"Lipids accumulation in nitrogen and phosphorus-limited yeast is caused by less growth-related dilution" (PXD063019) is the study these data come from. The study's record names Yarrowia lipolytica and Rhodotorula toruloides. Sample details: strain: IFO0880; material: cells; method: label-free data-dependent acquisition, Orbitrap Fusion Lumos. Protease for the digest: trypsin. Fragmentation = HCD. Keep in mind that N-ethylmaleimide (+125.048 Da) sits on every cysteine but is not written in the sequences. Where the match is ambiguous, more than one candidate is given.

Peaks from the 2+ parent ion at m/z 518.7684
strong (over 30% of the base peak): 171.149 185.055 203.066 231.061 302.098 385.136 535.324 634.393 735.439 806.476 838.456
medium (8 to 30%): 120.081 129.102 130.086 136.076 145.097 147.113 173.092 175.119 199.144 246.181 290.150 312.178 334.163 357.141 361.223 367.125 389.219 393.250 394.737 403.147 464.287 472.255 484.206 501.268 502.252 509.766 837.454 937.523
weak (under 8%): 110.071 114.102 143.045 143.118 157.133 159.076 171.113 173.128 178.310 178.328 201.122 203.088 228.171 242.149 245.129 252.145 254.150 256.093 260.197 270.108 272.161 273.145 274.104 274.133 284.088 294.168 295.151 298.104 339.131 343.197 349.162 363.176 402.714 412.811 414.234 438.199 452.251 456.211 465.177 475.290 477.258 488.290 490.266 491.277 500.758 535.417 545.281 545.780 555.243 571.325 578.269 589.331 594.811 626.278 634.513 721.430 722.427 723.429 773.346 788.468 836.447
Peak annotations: 147.113 y1 +K, 246.181 y2 +V, 393.250 y3 +F, 464.287 y4 +A, 535.324 y5 +A, 634.393 y6 +V, 735.439 y7 +T, 806.476 y8 +A, 231.061 b2 +DD, 302.098 b3 +A, 403.147 b4 +T, 129.102 y1-H2O, 130.086 y1-NH3, 228.171 y2-H2O, 788.468 y8-H2O, 394.737 y8-H2O^2+, 452.251 y9-H2O^2+, 284.088 b3-H2O, 385.136 b4-H2O, 484.206 b5-H2O, 555.243 b6-H2O, 626.278 b7-H2O, 773.346 b8-H2O, 203.066 a2, 274.104 a3, 509.766 precursor-H2O^2+, 143.118 VA-CO internal, 145.097 AT-CO internal, 171.113 VA internal, 173.092 AT internal, 173.128 TV-CO internal, 201.122 TV internal, 242.149 VAA internal, 254.150 ATV-H2O internal, 272.161 ATV internal, 290.150 AAF internal, 343.197 ATVA internal, 389.219 VAAF internal, 120.081 imm. F
Peptide call: DDATVAAFVK - 99%
Mods: none
Theoretical neutral mass: 1035.5237 Da
Matched intensity: 60%
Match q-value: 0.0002
Measured neutral mass: 1035.522 Da